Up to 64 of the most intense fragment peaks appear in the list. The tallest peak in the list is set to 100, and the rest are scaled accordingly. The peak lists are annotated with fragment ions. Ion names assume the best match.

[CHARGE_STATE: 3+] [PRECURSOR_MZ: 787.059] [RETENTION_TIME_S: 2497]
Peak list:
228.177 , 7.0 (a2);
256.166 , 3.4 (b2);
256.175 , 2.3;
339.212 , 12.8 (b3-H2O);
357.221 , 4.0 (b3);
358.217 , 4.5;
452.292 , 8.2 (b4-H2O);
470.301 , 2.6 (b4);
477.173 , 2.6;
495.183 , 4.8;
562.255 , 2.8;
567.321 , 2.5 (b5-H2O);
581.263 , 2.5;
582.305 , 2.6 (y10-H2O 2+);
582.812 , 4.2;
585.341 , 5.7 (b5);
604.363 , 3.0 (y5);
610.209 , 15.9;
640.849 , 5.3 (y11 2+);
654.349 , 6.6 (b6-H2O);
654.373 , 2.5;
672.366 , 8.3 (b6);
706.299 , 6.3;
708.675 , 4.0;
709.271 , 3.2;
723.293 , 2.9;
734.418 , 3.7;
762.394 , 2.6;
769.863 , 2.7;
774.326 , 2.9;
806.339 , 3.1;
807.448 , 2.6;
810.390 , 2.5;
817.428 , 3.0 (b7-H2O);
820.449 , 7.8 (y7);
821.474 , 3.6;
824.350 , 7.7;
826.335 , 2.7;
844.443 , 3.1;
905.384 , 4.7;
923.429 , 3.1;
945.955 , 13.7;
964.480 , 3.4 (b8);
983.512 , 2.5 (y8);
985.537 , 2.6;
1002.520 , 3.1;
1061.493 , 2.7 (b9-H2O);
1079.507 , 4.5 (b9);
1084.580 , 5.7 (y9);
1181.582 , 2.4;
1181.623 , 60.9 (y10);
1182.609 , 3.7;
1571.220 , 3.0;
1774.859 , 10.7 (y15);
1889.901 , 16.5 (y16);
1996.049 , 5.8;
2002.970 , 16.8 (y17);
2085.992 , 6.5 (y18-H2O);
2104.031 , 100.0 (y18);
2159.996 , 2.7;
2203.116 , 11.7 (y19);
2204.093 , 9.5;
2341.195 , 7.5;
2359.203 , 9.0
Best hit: (cam)-VVTIDSYEDVPTYSEESLKK
How sure: 65%
Other candidates: n/a
Precursor neutral mass: 2358.155 Da

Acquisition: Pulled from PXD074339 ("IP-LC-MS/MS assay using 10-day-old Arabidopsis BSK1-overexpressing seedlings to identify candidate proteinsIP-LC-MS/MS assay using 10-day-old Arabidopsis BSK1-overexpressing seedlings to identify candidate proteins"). The sample material stems from Arabidopsis thaliana. The sample: material: seedlings; time: 10 days; extract: anti-GFP immunoprecipitation. Proteolysis was carried out with trypsin. The instrument was timsTOF Pro, and the fragmentation method was CID.